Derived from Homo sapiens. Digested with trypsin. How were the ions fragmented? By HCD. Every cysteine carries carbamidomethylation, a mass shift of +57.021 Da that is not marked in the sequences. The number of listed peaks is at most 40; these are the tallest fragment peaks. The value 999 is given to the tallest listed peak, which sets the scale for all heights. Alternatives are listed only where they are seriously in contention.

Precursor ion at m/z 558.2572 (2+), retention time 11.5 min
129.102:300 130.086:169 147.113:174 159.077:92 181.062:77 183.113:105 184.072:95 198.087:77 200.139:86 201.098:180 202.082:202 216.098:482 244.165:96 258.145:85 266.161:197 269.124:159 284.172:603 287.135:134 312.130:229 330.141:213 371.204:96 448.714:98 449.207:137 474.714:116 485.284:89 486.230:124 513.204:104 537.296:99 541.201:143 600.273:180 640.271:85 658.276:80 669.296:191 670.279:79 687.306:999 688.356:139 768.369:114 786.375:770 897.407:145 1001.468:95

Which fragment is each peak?
147.113: y1 +K, 284.172: y2 +H, 486.230: y4 +SD, 600.273: y5 +N, 687.306: y6 +S, 786.375: y7 +V, 1001.468: y9 +SQ, 202.082: b2 +[Carbamyl]-AS, 330.141: b3 +Q, 129.102: y1-H2O, 130.086: y1-NH3, 266.161: y2-H2O, 669.296: y6-H2O, 670.279: y6-NH3, 768.369: y7-H2O, 897.407: y8-NH3, 448.714: y8-H2O++, 449.207: y8-NH3++, 184.072: b2-H2O, 312.130: b3-H2O, 198.087: internal SQ-H2O, 216.098: internal SQ

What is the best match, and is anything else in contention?
[Carbamyl]-ASQVSNSDHK [99%]

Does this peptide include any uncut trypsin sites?
Zero missed sites.

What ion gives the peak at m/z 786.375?
The peak at m/z 786.375 belongs to y7, i.e. the last 7 residues (VSNSDHK), charge 1+.

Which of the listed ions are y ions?
y1, y2, y4, y5, y6, y7 and y9.